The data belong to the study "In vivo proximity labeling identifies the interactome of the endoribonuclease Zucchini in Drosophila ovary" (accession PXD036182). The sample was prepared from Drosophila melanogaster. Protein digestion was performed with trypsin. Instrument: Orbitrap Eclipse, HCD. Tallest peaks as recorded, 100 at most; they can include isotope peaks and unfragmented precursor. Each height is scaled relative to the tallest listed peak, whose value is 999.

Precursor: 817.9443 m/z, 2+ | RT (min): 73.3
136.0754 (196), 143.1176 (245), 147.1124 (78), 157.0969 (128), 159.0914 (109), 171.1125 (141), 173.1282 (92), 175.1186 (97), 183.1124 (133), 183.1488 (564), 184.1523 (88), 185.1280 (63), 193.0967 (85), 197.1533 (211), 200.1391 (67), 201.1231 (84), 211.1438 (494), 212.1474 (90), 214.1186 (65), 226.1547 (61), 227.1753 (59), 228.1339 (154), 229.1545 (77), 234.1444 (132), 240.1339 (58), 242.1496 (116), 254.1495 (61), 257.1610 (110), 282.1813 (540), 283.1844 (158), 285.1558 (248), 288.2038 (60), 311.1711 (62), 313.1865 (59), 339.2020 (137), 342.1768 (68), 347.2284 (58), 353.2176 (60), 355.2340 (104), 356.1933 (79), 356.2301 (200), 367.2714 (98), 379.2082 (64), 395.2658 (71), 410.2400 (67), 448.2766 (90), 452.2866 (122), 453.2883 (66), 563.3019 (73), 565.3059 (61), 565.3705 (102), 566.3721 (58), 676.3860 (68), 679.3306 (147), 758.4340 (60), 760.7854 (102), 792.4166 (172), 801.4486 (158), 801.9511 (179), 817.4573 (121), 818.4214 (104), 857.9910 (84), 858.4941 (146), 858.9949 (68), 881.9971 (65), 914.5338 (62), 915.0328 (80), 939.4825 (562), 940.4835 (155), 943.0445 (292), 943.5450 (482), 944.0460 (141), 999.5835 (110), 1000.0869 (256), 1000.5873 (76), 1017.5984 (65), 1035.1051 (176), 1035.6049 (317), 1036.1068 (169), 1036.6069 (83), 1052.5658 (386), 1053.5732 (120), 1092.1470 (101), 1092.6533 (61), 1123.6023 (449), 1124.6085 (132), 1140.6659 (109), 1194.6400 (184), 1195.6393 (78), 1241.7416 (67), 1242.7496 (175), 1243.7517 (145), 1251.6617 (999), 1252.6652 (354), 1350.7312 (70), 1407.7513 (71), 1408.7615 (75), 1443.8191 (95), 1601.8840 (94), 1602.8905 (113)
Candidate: GVAGVGAAIFINWGFR
Match probability: 99%
Lower-ranked matches: none found
Molecular formula: C78H115N21O18
Theoretical neutral mass: 1633.8729 Da
Error: +0.7 ppm
Explained intensity: 34%
Backbone bonds with an ion: 12 of 15
Protein match: NADH dehydrogenase [ubiquinone] 1 subunit C2 (ND-B14.5B, Q9VQM2)
Position in protein: 32-47
Stretches of unproven order: G1-V2, N12-W13, G14-F15
What each peak is:
157.0969	b2
159.0914	W immonium
175.1186	y1
200.1391	a3
214.1186	int(GVG)
228.1339	b3
257.1610	a4
285.1558	b4
313.1865	int(GAAI)
379.2082	y3
565.3059	b8-H2O
679.3306	y5
792.4166	y6
939.4825	y7
940.4835	y7 iso1
1052.5658	y8
1053.5732	y8 iso1
1123.6023	y9
1124.6085	y9 iso1
1194.6400	y10
1195.6393	y10 iso1
1251.6617	y11
1252.6652	y11 iso1
1350.7312	y12
1407.7513	y13
1408.7615	y13 iso1